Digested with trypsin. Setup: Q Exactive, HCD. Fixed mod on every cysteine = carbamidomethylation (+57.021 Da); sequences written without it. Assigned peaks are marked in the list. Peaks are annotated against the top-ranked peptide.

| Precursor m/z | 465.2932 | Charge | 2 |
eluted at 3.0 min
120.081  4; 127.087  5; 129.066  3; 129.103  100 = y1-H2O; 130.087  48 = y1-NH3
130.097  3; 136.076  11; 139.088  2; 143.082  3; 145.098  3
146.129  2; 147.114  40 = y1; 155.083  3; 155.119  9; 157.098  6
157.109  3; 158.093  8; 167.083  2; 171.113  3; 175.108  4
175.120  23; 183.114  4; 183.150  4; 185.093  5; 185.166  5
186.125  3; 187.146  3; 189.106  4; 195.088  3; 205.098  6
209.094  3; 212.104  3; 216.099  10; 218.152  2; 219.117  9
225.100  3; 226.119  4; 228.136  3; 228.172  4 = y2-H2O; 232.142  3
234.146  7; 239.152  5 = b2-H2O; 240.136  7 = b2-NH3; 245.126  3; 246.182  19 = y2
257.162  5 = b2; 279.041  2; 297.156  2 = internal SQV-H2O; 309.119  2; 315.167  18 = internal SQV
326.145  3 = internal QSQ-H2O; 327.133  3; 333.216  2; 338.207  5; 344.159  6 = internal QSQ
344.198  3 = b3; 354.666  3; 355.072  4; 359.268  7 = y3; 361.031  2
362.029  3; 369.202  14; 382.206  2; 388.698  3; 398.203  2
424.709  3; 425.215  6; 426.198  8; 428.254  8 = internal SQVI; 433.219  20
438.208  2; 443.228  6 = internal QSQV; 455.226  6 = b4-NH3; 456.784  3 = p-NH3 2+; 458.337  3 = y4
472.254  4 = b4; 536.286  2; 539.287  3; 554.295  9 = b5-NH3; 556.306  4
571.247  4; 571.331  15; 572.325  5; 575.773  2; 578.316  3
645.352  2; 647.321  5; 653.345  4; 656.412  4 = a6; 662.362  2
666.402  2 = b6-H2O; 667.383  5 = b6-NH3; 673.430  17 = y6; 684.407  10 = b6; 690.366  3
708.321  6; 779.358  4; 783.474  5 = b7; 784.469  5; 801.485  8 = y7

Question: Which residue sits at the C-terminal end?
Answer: The residue is lysine (K).

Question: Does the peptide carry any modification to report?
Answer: Nope.

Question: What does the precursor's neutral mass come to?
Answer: 928.572 Da, which is the difference m/z − 1.00728 multiplied by 2.

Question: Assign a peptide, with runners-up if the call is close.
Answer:
* KQSQVIVK, high

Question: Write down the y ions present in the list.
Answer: y1, y2, y3, y4, y6 and y7.